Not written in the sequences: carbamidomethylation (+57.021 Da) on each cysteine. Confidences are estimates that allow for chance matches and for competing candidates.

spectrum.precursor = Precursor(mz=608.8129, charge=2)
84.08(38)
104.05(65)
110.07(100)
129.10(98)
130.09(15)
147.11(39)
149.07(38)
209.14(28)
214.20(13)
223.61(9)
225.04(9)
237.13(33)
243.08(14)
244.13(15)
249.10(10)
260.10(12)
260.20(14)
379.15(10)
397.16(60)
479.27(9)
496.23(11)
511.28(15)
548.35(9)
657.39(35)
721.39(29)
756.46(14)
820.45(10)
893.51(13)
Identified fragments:
- 84.08: imm K-NH3
- 104.05: imm M
- 110.07: imm H
- 129.10: y1-H2O
- 130.09: y1-NH3
- 147.11: y1
- 209.14: HV-CO internal
- 237.13: HV internal
- 243.08: b2-NH3
- 244.13: DK internal
- 260.10: b2
- 260.20: y2
- 379.15: b3-H2O
- 397.16: b3
- 479.27: y8++
- 496.23: b4
- 657.39: y6-CH4SO
- 721.39: y6
- 756.46: y7-CH4SO
- 820.45: y7
- 893.51: y8-CH4SO
Leading candidate: MQHVAM[+15.9949]DKLK (confidence 99%)
Mods: oxidation on M6
Calculated monoisotopic mass: 1215.6104 Da
Mass error: +0.7 ppm
Intensity explained: 87%
Cleavages seen: 5 of 9
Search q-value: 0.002
Precursor neutral mass: 1215.611 Da
Residues whose order the peaks leave open: M1-Q2, A5-K8

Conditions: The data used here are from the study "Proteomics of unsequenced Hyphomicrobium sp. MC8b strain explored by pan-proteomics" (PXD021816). The sample comes from Hyphomicrobium sp. MC8b. Experimental condition: strain: MC8b; material: cells; medium: mineral minimal medium; time: exponential phase; genome: PRJEB40967. enzyme=trypsin. Measurements were performed with Q Exactive HF as the instrument.